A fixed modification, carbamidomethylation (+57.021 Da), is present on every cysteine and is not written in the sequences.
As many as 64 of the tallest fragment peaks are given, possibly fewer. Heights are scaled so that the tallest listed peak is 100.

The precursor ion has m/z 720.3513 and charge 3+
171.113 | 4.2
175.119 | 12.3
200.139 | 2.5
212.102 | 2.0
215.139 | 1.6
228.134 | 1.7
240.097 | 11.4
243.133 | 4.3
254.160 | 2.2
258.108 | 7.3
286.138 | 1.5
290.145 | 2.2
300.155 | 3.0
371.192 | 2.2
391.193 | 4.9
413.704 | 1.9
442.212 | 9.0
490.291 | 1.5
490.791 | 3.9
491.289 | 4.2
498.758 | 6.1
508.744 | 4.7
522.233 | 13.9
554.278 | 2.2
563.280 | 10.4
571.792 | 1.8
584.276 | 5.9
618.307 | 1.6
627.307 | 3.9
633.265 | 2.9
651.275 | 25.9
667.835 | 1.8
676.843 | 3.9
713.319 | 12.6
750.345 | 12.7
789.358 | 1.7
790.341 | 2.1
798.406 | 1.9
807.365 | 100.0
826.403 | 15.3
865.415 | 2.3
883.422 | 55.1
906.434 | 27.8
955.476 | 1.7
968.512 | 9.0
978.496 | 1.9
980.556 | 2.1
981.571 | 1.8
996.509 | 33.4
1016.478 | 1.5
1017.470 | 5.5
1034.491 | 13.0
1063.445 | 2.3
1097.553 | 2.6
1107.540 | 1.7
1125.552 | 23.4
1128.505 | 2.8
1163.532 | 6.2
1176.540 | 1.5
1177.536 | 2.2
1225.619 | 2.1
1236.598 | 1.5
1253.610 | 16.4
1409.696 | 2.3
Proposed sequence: RPNTDELGLEQVGVEMTDR (99%)
Molecular formula: C88H147N27O34S
Mass error: -0.2 ppm
Matched intensity: 95%
Cleavages seen: 15 of 18
Taxon: Bacillus atrophaeus
Identified fragments: 175.119 = y1 | 290.145 = y2 | 391.193 = y3 | 522.233 = y4 | 651.275 = y5 | 750.345 = y6 | 807.365 = y7 | 906.434 = y8 | 1034.491 = y9 | 1163.532 = y10 | 254.160 = b2 | 584.276 = b5 | 713.319 = b6 | 826.403 = b7 | 413.704 = b7^2 | 883.422 = b8 | 442.212 = b8^2 | 996.509 = b9 | 498.758 = b9^2 | 1125.552 = b10 | 563.280 = b10^2 | 1253.610 = b11 | 627.307 = b11^2 | 676.843 = b12^2 | 1409.696 = b13 | 633.265 = y5-18 | 789.358 = y7-18 | 790.341 = y7-17 | 1016.478 = y9-18 | 1017.470 = y9-17 | 508.744 = y9-18^2 | 865.415 = b8-18 | 978.496 = b9-18 | 1107.540 = b10-18 | 554.278 = b10-18^2 | 618.307 = b11-18^2 | 667.835 = b12-18^2 | 798.406 = a7 | 968.512 = a9 | 1097.553 = a10 | 1225.619 = a11 | 171.113 = internal-LG | 200.139 = internal-QV-28 | 212.102 = internal-PN | 215.139 = internal-EL-28 | 228.134 = internal-QV | 240.097 = internal-EQ-18 | 243.133 = internal-EL | 258.108 = internal-EQ | 286.138 = internal-GVE | 300.155 = internal-ELG | 371.192 = internal-LEQ

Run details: Taxonomy: Bacillus atrophaeus ATCC 9372. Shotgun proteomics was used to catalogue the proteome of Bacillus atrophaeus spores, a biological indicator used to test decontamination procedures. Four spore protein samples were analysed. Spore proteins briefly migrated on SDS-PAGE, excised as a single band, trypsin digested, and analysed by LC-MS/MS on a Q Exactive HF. Experimental condition: strain: ATCC 9372; material: spores; extract: SDS-PAGE single band, trypsin digest. Proteins were cut into peptides with trypsin. MS/MS acquired on Q Exactive HF.